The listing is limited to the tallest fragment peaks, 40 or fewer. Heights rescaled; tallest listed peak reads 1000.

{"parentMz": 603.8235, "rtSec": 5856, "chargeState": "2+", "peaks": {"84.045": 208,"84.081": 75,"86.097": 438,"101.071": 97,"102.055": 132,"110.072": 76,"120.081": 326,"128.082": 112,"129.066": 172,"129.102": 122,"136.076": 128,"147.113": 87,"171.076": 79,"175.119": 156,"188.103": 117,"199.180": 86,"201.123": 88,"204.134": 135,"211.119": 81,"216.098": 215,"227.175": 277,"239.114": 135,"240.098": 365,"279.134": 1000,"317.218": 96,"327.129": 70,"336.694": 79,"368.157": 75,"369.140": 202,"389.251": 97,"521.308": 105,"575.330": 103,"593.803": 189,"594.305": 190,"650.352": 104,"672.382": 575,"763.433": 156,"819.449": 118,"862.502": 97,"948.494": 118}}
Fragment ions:
| m/z | ion |
|---|---|
| 147.113 | y1 |
| 204.134 | y2 |
| 317.218 | y3 |
| 521.308 | y5 |
| 650.352 | y6 |
| 763.433 | y7 |
| 862.502 | y8 |
| 216.098 | b2 |
| 129.102 | y1-H2O |
| 327.129 | b3-H2O |
| 188.103 | a2 |
| 84.045 | imm E-H2O |
| 84.081 | imm K-NH3 |
| 86.097 | imm L/I |
| 102.055 | imm E |
| 120.081 | imm F |
Top hit: NTEVLEGFLGK
Certainty: almost certain
Mods: none | Chemical formula: C54H87N13O18 | Intensity explained: 35% | Cleavages seen: 8 of 10 | Order not shown by the fragments: N1-T2, G7-F8

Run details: This one is from Dicentrarchus labrax. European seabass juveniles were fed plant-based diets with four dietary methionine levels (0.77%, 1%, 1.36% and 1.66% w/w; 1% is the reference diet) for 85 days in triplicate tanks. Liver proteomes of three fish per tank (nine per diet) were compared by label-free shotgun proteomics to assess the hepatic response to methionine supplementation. The sample: material: liver; time: 85 days of feeding. The digesting enzyme was trypsin. Instrument = Q Exactive.